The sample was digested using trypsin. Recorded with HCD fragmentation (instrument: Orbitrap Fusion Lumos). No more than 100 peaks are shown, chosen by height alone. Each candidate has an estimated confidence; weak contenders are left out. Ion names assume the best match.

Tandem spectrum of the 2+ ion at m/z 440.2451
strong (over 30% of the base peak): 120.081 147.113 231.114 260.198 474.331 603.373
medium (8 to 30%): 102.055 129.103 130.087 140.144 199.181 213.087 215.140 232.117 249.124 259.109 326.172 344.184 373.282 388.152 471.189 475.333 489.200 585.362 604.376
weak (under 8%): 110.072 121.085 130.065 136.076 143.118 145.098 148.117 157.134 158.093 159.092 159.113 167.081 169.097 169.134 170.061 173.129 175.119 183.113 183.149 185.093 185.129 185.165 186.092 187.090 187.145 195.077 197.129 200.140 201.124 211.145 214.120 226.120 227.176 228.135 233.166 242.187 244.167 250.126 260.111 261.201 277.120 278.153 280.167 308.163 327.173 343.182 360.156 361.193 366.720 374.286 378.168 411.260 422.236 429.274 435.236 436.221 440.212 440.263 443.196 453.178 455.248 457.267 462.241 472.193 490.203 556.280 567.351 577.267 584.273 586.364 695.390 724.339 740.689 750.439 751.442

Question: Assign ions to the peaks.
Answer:
mz,ion
147.11,y1 +K
260.20,y2 +I
373.28,y3 +L
474.33,y4 +T
603.37,y5 +E
750.44,y6 +F
277.12,b2 +EF
129.10,y1-H2O
130.09,y1-NH3
242.19,y2-H2O
585.36,y5-H2O
366.72,y6-H2O++
259.11,b2-H2O
388.15,b3-H2O
489.20,b4-H2O
102.06,a1
249.12,a2
378.17,a3
187.15,internal TL-CO
197.13,internal TL-H2O
199.18,internal LI-CO
215.14,internal TL
227.18,internal LI
326.17,internal ETL-H2O
344.18,internal ETL
457.27,internal ETLI
120.08,immonium F
121.09,immonium F iso1
148.12,y1 iso1
250.13,a2 iso1
260.11,b2-H2O iso1
261.20,y2 iso1
327.17,internal ETL-H2O iso1
374.29,y3 iso1
475.33,y4 iso1
490.20,b4-H2O iso1
586.36,y5-H2O iso1
604.38,y5 iso1
751.44,y6 iso1

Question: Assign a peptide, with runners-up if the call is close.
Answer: EFETLIK, probability 99%

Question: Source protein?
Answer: Carboxypeptidase D (CPD, O75976), residues 901 to 907.

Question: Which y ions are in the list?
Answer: y1, y2, y3, y4, y5 and y6.